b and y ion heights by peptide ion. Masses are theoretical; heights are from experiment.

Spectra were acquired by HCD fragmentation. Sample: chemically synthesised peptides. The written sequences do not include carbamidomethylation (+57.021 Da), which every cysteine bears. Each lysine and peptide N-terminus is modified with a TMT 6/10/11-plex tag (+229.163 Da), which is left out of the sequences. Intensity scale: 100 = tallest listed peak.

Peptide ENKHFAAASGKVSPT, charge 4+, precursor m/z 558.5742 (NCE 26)
217.118 85 y2
304.150 18 y3
323.196 3 b4+++
372.219 7 b5+++
395.898 18 b6+++
415.760 1 b3++
419.577 22 b7+++
443.256 21 b8+++
452.769 1 y7++
472.266 8 b9+++
484.290 9 b4++
491.273 3 b10+++
557.824 3 b5++
559.324 9 y10++
593.343 3 b6++
610.359 15 b11+++
628.861 4 b7++
643.382 41 b12+++
664.380 5 b8++
672.393 100 b13+++
707.896 1 b9++
817.498 2 y6
904.530 2 y7

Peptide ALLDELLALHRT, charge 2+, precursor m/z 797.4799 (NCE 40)
276.167 17 y2
301.207 100 b1
413.226 21 y3
414.291 66 b2
526.310 10 y4
527.375 24 b3
597.347 12 y5
642.402 80 b4
659.900 4 b10++
710.431 7 y6
737.951 6 b11++
771.445 81 b5
823.515 18 y7
884.529 71 b6
952.557 47 y8
997.613 41 b7
1067.584 19 y9
1068.650 49 b8
1180.668 17 y10
1293.753 14 y11
1318.793 4 b10

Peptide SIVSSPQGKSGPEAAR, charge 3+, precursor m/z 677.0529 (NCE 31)
175.119 60 y1
246.156 4 y2
317.193 79 y3
430.286 33 b2
522.804 6 y8++
529.355 33 b3
543.289 8 y5
551.314 19 y9++
600.310 17 y6
616.387 25 b4
663.870 52 y11++
671.908 31 b9++
687.342 17 y7
703.419 44 b5
707.386 17 y12++
715.424 25 b10++
743.935 27 b11++
750.902 40 y13++
800.436 46 y14++
856.983 100 b13++
892.501 25 b14++
928.020 62 b15++
928.530 77 b7
985.552 2 b8
1101.621 8 y9
1229.680 2 y10
1326.733 6 y11
1500.797 4 y13